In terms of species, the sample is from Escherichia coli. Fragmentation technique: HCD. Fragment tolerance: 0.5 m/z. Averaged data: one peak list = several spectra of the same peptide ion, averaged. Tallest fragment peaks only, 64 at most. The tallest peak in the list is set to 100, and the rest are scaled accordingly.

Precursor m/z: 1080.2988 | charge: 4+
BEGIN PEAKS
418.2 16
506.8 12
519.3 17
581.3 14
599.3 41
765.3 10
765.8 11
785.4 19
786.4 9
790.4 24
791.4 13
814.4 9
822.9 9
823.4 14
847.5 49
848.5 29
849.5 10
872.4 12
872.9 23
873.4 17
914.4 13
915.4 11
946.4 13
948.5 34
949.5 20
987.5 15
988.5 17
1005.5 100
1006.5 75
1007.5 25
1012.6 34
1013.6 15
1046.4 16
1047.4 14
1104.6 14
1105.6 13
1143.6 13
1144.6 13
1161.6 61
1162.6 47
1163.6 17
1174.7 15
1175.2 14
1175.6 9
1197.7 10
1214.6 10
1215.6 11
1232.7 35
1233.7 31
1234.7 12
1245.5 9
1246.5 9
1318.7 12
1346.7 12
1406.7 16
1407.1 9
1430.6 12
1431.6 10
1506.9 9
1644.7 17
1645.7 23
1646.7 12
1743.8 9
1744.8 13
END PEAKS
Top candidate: DGKLTAGEM(ox)QGGC(cam)FTISSIGGLGTTHFAPIVN(deam)APEVAILGVSK
Reliability: 0.90
Modifications: oxidation on M9, carbamidomethylation on C13 and deamidation on N32
Chemical formula: C189H305N49O62S2
Matched intensity: 20%
Residues whose order the peaks leave open: D1-G11, C13-T15, S17-I19, G20-F27, A28-A33, P34-K43
Assignments: 1161.6: b(12) | 1162.6: b(12) isotope | 1012.6: y(10) | 785.4: b(15)^2+ | 1013.6: y(10) isotope | 581.3: b(12)^2+ | 1175.2: y(24)^2+ | 1104.6: b(11) | 914.4: b(27)^3+ | 1318.7: y(27)^2+ | 506.8: y(10)^2+